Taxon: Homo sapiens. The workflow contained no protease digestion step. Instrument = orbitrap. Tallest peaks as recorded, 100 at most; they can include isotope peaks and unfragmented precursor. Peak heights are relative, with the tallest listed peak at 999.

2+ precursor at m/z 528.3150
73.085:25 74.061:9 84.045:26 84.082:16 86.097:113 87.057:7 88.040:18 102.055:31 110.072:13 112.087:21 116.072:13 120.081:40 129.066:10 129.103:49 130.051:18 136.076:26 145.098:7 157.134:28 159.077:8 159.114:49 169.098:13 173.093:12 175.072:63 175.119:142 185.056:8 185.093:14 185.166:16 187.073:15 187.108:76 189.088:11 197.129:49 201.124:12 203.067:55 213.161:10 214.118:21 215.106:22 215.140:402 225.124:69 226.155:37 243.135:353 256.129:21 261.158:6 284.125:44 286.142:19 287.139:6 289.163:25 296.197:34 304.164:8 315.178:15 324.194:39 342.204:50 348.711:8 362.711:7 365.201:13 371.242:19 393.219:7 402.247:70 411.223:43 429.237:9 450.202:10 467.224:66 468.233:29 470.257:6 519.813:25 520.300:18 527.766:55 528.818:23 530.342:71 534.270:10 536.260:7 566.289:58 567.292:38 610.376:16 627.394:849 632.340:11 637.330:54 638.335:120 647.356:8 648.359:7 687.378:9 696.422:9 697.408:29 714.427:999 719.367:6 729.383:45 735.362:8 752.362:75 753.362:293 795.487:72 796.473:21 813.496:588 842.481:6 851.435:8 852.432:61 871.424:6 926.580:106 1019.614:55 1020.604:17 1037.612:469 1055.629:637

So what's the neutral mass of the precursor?
First m/z − 1.00728, then × 2: 1054.615 Da.

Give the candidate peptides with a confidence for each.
{"ELVSPKLNR": "confident, 99%"}

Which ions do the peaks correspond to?
175.119  y1+
289.163  y2+
402.247  y3+
530.342  y4+
627.394  y5+
714.427  y6+
813.496  y7+
926.580  y8+
243.135  b2+
342.204  b3+
429.237  b4+
696.422  y6-H2O+
348.711  y6-H2O++
795.487  y7-H2O+
796.473  y7-NH3+
225.124  b2-H2O+
324.194  b3-H2O+
411.223  b4-H2O+
102.055  a1+
215.140  a2+
1055.629  precursor+
159.114  int VS-CO
169.098  int VS-H2O
185.093  int SP
185.166  int LV-CO
187.108  int VS
213.161  int LV
226.155  int PK
84.045  imm(E-H2O)
84.082  imm(K-NH3)
86.097  imm(L/I)
87.057  imm(N)
112.087  imm(R-NH3)

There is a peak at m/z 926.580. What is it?
mz=926.580; ion=y8+; description=the last 8 residues (LVSPKLNR), charge 1+

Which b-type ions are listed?
b2, b3 and b4.

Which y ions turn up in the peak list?
y1, y2, y3, y4, y5, y6, y7 and y8.